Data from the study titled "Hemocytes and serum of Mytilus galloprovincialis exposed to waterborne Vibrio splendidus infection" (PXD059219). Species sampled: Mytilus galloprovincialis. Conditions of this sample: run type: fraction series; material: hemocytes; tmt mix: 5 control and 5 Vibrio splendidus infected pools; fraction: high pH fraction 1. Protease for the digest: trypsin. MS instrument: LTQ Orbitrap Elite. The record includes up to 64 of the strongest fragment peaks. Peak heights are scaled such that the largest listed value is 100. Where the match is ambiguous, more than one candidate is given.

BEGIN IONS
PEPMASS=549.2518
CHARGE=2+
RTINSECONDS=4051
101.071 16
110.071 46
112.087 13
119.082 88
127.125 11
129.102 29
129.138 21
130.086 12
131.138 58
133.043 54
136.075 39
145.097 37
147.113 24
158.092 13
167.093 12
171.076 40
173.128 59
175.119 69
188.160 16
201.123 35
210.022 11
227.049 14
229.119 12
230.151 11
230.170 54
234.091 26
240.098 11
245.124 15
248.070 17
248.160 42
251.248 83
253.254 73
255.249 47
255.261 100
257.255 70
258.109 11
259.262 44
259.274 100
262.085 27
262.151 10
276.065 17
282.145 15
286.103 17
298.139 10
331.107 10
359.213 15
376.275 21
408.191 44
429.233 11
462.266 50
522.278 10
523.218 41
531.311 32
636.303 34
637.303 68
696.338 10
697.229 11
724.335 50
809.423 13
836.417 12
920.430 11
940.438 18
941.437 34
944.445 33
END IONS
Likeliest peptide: TC(+57.02)SLLDC(+57.02)TK - 0.90
Molecular formula: C43H76N12O17S2
Theoretical neutral mass: 1096.4893 Da
Intensity explained: 18%
Backbone bonds with an ion: 6 of 8
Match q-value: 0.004
Order not fixed by the main ion series: T1-C2, S3-L4
Peak assignments: 129.102 [y1-H2O]; 130.086 [y1-NH3]; 133.043 [immonium C(cam)]; 147.113 [y1]; 230.151 [y2-H2O]; 234.091 [a2]; 248.160 [y2]; 262.085 [b2]; 331.107 [b3-H2O]; 408.191 [y3]; 523.218 [y4]; 636.303 [y5]; 836.417 [y7]